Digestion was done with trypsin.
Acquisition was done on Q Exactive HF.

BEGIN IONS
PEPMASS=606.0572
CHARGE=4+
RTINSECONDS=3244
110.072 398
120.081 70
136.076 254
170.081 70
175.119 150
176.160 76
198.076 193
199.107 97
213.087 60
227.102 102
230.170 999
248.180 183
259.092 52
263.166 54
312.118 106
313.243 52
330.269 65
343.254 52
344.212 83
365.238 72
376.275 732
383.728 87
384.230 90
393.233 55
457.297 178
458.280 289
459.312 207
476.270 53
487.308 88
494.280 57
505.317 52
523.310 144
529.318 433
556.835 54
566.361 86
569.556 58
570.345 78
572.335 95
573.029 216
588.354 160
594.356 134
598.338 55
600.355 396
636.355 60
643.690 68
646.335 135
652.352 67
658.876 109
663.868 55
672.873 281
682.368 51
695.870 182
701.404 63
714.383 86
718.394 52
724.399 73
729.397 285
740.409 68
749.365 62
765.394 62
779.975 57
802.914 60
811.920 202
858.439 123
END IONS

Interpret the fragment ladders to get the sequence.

For the precursor at m/z 606.0572 in charge state 4+, the neutral mass is 2420.200 Da.

y series (read from the C-terminus; start 19.018, water plus a proton):
y1 376.275: +357.257 = K(+229.16)
y2 523.310: +147.035 = M(+15.99)
y3 652.352: +129.042 = E
MH+ - last y ion: 1768.85 = a stretch that the mass alone does not identify

b fragments, read from the N-terminus, starting with one proton (1.007):
b1 343.254: +342.247 = L/I with the terminal +229.16
b2 458.280: +115.026 = D
b3 529.318: +71.038 = A
b4 600.355: +71.037 = A
b5 729.397: +129.042 = E
b6 858.439: +129.042 = E

Between the cleavages of b 858.439 and y 652.352, by the precursor mass: 911.42 = a stretch that the mass alone does not identify

That gives [+229.1629]-LDAAEE{911.42}EM[+15.9949]K[+229.1629]; these steps do not settle the rest. L stands for leucine or isoleucine, which have the same mass.

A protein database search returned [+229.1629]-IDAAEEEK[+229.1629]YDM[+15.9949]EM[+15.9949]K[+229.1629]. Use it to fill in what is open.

- EK[+229.1629]YDM[+15.9949]: calculated 911.426, observed 911.42
Calculated mass 2420.206 Da; observed 2420.200 Da.

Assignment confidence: 99%
Annotated peaks: 136.076 Imm-Y; 230.170 whole tag; 343.254 b1; 376.275 y1; 458.280 b2; 459.312 y2-CH4SO; 523.310 y2; 529.318 b3; 588.354 y3-CH4SO; 600.355 b4; 636.355 int K[+229.1629]YD; 652.352 y3; 663.868 b8-H2O++; 672.873 b8++; 701.404 a5; 729.397 b5; 765.394 int EK[+229.1629]YD; 802.914 b10-H2O++; 811.920 b10++; 858.439 b6